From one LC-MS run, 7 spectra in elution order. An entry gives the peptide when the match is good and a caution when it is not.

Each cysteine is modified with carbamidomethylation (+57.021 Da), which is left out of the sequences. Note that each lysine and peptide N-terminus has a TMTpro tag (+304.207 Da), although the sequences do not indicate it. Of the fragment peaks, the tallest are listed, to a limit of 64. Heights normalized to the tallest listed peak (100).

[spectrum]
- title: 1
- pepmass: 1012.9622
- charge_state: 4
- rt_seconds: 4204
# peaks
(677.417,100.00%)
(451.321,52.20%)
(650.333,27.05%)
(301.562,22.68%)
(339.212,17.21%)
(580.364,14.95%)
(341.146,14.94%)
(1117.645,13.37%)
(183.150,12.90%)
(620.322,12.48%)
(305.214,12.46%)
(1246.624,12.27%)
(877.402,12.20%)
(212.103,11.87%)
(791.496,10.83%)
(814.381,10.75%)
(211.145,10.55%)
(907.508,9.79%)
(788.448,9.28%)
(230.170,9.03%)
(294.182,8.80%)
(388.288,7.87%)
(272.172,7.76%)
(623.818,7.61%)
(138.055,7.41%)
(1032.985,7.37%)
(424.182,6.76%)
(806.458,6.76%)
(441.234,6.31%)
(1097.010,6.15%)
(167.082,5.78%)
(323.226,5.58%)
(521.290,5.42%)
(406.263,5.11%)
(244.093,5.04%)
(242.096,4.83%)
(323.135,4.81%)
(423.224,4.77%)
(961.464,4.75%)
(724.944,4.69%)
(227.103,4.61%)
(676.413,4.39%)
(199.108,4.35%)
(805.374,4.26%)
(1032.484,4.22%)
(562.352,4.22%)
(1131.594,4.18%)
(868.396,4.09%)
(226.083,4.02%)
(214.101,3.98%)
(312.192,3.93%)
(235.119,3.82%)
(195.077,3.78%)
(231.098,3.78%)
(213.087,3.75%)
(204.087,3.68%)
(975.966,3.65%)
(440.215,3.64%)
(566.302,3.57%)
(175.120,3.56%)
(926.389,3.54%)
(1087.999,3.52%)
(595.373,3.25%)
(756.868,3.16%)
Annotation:
| m/z | ion |
|---|---|
| 451.321 | y1 |
| 580.364 | y2 |
| 677.417 | y3 |
| 339.212 | y3++ |
| 806.458 | y4 |
| 907.508 | y5 |
| 1117.645 | y7 |
| 406.263 | b1 |
| 650.333 | b3 |
| 562.352 | y2-H2O |
| 788.448 | y4-H2O |
| 1032.985 | y15-NH3++ |
| 1131.594 | b7-H3PO4 |
| 566.302 | b7-H3PO4++ |
| 1246.624 | b8-H3PO4 |
| 623.818 | b8-H3PO4++ |
| 756.868 | b10-H3PO4++ |
| 814.381 | b11-H3PO4++ |
| 926.389 | b13-H2O++ |
| 183.150 | PL-CO internal |
| 199.108 | TP internal |
| 211.145 | PL internal |
| 212.103 | PN internal |
| 213.087 | TE-H2O internal |
| 226.083 | NE-H2O internal |
| 227.103 | EP internal |
| 231.098 | TE internal |
| 244.093 | NE internal |
| 294.182 | TPL-H2O internal |
| 312.192 | TPL internal |
| 323.135 | NEP-H2O internal |
| 341.146 | NEP internal |
| 440.215 | PVNE internal |
| 441.234 | PLTE internal |
| 305.214 | tag ion |
Peptide: TEDERIT[Phospho]N[Deamidated]HEDGSPVNEPNET[Phospho]TPLTEPEK picked at isotope +1 - 0.90
PTMs: phosphorylation on T7, deamidation on N8 and phosphorylation on T21
Formula: C151[13C]14H263N39[15N]4O70P2

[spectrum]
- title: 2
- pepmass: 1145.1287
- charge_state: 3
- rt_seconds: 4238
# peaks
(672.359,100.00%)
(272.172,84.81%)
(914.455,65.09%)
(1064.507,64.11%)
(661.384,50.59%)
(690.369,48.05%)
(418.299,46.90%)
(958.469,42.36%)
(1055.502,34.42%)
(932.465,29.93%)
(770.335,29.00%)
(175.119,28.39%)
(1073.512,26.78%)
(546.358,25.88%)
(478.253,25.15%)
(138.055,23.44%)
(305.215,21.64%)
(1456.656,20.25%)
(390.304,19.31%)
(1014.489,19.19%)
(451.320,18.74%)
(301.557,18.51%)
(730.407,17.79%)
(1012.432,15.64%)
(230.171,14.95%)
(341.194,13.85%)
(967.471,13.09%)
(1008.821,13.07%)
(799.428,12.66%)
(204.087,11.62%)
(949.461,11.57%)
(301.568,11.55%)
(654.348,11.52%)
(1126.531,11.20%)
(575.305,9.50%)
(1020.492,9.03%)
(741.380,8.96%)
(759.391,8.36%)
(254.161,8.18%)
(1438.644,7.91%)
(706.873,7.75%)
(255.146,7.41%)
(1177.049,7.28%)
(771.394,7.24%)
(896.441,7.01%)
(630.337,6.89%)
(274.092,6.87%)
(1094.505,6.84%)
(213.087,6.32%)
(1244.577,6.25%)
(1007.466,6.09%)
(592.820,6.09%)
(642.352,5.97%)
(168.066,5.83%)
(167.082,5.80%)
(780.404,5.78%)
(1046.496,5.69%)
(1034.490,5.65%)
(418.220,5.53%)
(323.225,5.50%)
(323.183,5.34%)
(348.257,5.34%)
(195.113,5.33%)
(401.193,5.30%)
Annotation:
| m/z | ion |
|---|---|
| 175.119 | y1 |
| 272.172 | y2 |
| 770.335 | y6 |
| 418.299 | b1 |
| 546.358 | b2 |
| 661.384 | b3 |
| 254.161 | y2-H2O |
| 255.146 | y2-NH3 |
| 341.194 | y3-H3PO4 |
| 478.253 | y4-H3PO4 |
| 575.305 | y5-H3PO4 |
| 672.359 | y6-H3PO4 |
| 759.391 | y7-H3PO4 |
| 780.404 | y14-H3PO4++ |
| 730.407 | b4-H3PO4 |
| 932.465 | b6-H3PO4 |
| 1012.432 | b6-H2O |
| 390.304 | a1 |
| 195.113 | PP internal |
| 213.087 | DP internal |
| 305.215 | tag ion |
Peptide: LQDS[Phospho]SDPDT[Phospho]GS[Phospho]EEEVSSRLSPPHS[Phospho]PR - 0.15 / LQDS[Phospho]S[Phospho]DPDTGS[Phospho]EEEVSSRLSPPHS[Phospho]PR - 0.05 / LQDS[Phospho]SDPDTGS[Phospho]EEEVSS[Phospho]RLSPPHS[Phospho]PR - 0.05 / LQDS[Phospho]SDPDTGSEEEVS[Phospho]S[Phospho]RLSPPHS[Phospho]PR - 0.05
These differ only in where the modification sits.

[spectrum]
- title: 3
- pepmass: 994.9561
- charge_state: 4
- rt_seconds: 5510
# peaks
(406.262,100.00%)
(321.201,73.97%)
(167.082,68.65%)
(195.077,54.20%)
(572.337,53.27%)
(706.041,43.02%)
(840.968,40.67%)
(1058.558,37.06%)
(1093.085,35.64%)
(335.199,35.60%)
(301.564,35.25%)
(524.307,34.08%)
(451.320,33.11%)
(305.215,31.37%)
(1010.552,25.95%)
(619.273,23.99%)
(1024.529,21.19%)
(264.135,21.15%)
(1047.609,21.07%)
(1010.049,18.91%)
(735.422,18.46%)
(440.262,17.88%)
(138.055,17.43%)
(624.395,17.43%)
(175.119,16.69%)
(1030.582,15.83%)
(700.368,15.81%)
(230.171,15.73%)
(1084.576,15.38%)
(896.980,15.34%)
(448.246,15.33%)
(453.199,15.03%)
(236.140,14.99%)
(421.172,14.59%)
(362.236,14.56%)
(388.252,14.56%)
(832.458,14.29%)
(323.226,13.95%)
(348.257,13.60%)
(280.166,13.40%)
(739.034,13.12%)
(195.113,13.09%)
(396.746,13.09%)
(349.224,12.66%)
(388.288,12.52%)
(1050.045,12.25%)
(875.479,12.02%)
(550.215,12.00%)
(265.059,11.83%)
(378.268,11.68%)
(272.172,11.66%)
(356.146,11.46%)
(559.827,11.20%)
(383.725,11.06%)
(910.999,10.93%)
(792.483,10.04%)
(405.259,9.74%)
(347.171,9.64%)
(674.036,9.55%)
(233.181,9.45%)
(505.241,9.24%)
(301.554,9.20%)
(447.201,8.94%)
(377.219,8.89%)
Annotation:
| m/z | ion |
|---|---|
| 175.119 | y1 |
| 272.172 | y2 |
| 624.395 | y5 |
| 792.483 | y7 |
| 396.746 | y7++ |
| 440.262 | y8++ |
| 1047.609 | y10 |
| 524.307 | y10++ |
| 559.827 | y11++ |
| 735.422 | y14++ |
| 840.968 | y16++ |
| 406.262 | b1 |
| 1030.582 | y10-NH3 |
| 832.458 | y16-NH3++ |
| 875.479 | y17-H3PO4++ |
| 910.999 | y18-H3PO4++ |
| 1010.049 | y20-H3PO4++ |
| 572.337 | b3-H3PO4 |
| 1024.529 | b7-H3PO4 |
| 378.268 | a1 |
| 356.146 | PEE internal |
| 453.199 | PPEE internal |
| 305.215 | tag ion |
| 1010.552 | y20-H3PO4++ iso1 |
Peptide: TPS[Phospho]PPEEPS[Phospho]PLPS[Phospho]PTAS[Phospho]PNHTLAPASPAPVRPR - 0.80

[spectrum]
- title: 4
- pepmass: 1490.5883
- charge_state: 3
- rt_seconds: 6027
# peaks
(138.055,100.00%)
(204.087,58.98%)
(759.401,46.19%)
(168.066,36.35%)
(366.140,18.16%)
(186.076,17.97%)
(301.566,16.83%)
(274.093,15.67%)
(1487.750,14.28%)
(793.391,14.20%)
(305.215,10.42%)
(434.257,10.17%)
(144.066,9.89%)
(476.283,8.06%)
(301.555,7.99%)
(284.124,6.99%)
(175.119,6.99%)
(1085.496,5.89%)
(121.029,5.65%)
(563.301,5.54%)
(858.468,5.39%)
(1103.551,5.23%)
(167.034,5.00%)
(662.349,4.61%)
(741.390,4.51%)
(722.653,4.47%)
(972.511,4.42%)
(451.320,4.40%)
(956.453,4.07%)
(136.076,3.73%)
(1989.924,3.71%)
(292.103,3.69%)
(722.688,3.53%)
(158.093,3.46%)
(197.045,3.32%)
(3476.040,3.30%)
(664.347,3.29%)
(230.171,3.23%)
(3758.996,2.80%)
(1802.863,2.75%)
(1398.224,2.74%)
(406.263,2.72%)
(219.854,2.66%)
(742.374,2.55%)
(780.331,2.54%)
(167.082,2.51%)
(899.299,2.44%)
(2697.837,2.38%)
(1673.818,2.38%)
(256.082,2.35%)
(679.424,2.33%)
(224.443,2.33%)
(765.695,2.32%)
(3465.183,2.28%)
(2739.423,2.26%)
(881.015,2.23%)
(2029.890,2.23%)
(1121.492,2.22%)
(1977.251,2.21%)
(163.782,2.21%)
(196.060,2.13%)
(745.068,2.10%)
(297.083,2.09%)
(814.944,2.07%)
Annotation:
| m/z | ion |
|---|---|
| 175.119 | y1 |
| 476.283 | y4 |
| 662.349 | y6 |
| 759.401 | y7 |
| 858.468 | y8 |
| 972.511 | y9 |
| 1103.551 | y10 |
| 1487.750 | y14 |
| 1673.818 | y16 |
| 1802.863 | y17 |
| 434.257 | b1 |
| 563.301 | b2 |
| 664.347 | b3 |
| 793.391 | b4 |
| 956.453 | b5 |
| 1085.496 | b6 |
| 158.093 | y1-NH3 |
| 741.390 | y7-H2O |
| 742.374 | y7-NH3 |
| 406.263 | a1 |
| 284.124 | GEP internal |
| 136.076 | imm Y |
| 305.215 | tag ion |
Peptide: EETEYEYS[Phospho]GSEEEDDS[Phospho]HGEEGEPSSIMNVPGESTLR picked at isotope +1 - 0.25 / EETEYEYS[Phospho]GS[Phospho]EEEDDSHGEEGEPSSIMNVPGESTLR picked at isotope +1 - 0.15 / EETEYEYSGS[Phospho]EEEDDS[Phospho]HGEEGEPSSIMNVPGESTLR picked at isotope +1 - 0.15 / EETEYEY[Phospho]S[Phospho]GSEEEDDSHGEEGEPSSIMNVPGESTLR picked at isotope +1 - 0.10
These differ only in where the modification sits.

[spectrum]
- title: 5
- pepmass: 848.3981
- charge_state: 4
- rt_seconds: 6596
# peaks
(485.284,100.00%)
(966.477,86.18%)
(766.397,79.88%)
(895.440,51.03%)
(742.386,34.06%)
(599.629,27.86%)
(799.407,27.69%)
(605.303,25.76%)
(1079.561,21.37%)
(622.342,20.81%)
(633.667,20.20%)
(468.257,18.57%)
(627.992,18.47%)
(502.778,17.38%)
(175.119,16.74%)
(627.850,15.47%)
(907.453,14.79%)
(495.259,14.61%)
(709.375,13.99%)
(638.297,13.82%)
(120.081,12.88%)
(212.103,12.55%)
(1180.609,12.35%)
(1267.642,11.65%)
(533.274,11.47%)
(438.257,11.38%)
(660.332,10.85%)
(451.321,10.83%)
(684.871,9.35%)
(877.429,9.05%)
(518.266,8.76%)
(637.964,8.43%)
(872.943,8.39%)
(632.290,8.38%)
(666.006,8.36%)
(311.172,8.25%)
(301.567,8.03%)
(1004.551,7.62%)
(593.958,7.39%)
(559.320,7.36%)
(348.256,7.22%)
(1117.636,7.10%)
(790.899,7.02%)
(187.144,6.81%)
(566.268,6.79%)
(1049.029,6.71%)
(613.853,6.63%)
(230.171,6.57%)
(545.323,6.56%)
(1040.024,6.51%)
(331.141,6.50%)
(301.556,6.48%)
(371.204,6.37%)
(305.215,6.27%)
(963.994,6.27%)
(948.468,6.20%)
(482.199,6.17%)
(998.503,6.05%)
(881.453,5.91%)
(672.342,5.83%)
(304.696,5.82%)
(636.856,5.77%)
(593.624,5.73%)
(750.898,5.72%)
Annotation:
| m/z | ion |
|---|---|
| 175.119 | y1 |
| 485.284 | y4 |
| 622.342 | y5 |
| 709.375 | y6 |
| 766.397 | y7 |
| 895.440 | y8 |
| 966.477 | y9 |
| 1079.561 | y10 |
| 1180.609 | y11 |
| 1267.642 | y12 |
| 304.696 | b2++ |
| 371.204 | y3-NH3 |
| 468.257 | y4-NH3 |
| 877.429 | y8-H2O |
| 948.468 | y9-H2O |
| 438.257 | b5-H3PO4++ |
| 1004.551 | b6-H3PO4 |
| 502.778 | b6-H3PO4++ |
| 1117.636 | b7-H3PO4 |
| 559.320 | b7-H3PO4++ |
| 627.850 | b8-H3PO4++ |
| 684.871 | b9-H3PO4++ |
| 742.386 | b10-H3PO4++ |
| 799.407 | b11-H3PO4++ |
| 872.943 | b12-H3PO4++ |
| 212.103 | PN internal |
| 311.172 | PNV internal |
| 120.081 | imm F |
| 305.215 | tag ion |
Peptide: FRT[Phospho]PSELHNDNFS[Phospho]LSTIAEGSHPNVR picked at isotope +1 - 0.60 / FRTPS[Phospho]ELHNDNFS[Phospho]LSTIAEGSHPNVR picked at isotope +1 - 0.20 / FRT[Phospho]PSELHNDNFSLS[Phospho]TIAEGSHPNVR picked at isotope +1 - 0.10
These differ only in where the modification sits.

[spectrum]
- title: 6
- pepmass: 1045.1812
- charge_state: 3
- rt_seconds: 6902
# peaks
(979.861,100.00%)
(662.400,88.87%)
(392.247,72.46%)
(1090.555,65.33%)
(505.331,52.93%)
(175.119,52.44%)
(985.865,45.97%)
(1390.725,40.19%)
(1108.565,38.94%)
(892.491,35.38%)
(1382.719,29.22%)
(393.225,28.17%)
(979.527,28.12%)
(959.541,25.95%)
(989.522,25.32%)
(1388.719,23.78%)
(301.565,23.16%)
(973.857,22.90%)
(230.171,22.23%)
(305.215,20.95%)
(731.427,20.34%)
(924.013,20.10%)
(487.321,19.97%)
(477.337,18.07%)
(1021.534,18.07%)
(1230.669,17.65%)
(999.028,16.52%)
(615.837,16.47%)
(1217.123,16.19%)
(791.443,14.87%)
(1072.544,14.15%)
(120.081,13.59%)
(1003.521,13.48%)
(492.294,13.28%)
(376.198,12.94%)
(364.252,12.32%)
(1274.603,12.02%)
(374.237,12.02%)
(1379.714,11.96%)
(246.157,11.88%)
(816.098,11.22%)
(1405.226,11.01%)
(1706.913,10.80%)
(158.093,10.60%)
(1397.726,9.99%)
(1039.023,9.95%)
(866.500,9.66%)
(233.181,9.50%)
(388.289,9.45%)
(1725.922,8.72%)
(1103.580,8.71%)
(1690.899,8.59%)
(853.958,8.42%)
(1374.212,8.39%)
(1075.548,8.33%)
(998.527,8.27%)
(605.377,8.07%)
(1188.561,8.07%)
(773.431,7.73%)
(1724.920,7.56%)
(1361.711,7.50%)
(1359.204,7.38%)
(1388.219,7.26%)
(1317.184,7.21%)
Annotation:
| m/z | ion |
|---|---|
| 175.119 | y1 |
| 246.157 | y2 |
| 393.225 | y3 |
| 492.294 | y4 |
| 605.377 | y5 |
| 662.400 | y6 |
| 791.443 | y7 |
| 892.491 | y8 |
| 1021.534 | y9 |
| 392.247 | b1 |
| 505.331 | b2 |
| 731.427 | b4 |
| 959.541 | b6 |
| 1230.669 | b8 |
| 615.837 | b8++ |
| 158.093 | y1-NH3 |
| 376.198 | y3-NH3 |
| 773.431 | y7-H2O |
| 1003.521 | y9-H2O |
| 1090.555 | y10-H3PO4 |
| 487.321 | b2-H2O |
| 866.500 | b10-H3PO4++ |
| 924.013 | b11-H3PO4++ |
| 364.252 | a1 |
| 477.337 | a2 |
| 120.081 | imm F |
| 305.215 | tag ion |
Peptide: SLPELDRDKS[Phospho]DS[Phospho]ETEGLVFAR picked at isotope +1 - 0.99
PTMs: phosphorylation on S10 and phosphorylation on S12
Formula: C116[13C]14H214N30[15N]4O50P2

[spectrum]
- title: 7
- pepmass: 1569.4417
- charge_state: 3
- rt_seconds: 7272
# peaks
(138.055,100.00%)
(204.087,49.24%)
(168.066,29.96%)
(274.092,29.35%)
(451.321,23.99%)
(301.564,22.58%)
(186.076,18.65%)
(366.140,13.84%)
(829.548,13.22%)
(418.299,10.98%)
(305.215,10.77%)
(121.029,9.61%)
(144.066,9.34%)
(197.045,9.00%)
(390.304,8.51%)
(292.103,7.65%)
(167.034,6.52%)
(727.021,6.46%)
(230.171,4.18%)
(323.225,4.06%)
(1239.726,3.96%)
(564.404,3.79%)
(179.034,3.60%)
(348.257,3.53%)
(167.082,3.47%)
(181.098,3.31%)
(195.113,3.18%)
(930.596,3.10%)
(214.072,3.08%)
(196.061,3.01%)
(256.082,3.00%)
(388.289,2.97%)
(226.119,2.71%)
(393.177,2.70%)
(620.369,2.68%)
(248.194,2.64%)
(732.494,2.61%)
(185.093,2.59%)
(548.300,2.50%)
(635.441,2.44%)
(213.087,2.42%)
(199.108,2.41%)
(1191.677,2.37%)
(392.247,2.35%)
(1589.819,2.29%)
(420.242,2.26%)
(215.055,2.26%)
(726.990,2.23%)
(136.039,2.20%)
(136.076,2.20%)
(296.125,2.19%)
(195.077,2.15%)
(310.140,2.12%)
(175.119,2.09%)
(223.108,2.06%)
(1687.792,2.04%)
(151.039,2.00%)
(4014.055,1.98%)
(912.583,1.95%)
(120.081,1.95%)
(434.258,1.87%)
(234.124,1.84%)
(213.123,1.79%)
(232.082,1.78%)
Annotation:
| m/z | ion |
|---|---|
| 451.321 | y1 |
| 564.404 | y2 |
| 635.441 | y3 |
| 732.494 | y4 |
| 829.548 | y5 |
| 930.596 | y6 |
| 1239.726 | y9 |
| 620.369 | y9++ |
| 418.299 | b1 |
| 1687.792 | b12 |
| 912.583 | y6-H2O |
| 1191.677 | b8-H3PO4 |
| 1589.819 | b12-H3PO4 |
| 390.304 | a1 |
| 305.215 | tag ion |
Peptide: IPQEPRPS[Phospho]PEGDPSPPPPPTPM[Oxidation]SALVPDT[Phospho]PPDTPPALK picked at isotope +2 - 0.50 / IPQEPRPS[Phospho]PEGDPS[Phospho]PPPPPTPM[Oxidation]SALVPDTPPDTPPALK picked at isotope +2 - 0.10 / IPQEPRPS[Phospho]PEGDPSPPPPPT[Phospho]PM[Oxidation]SALVPDTPPDTPPALK picked at isotope +2 - 0.10 / IPQEPRPSPEGDPS[Phospho]PPPPPTPM[Oxidation]SALVPDT[Phospho]PPDTPPALK picked at isotope +2 - 0.05
These differ only in where the modification sits.

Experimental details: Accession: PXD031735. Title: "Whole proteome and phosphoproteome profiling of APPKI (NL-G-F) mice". Organism of origin: Mus musculus. Brain proteome and phosphoproteome of APP knock-in (NL-G-F) mice were profiled with TMT labelling and compared with wild type controls to understand molecular changes in amyloid pathology. Experimental condition: material: brain. Cleavage enzyme: trypsin. Instrument: Q Exactive HF (fragmentation by HCD).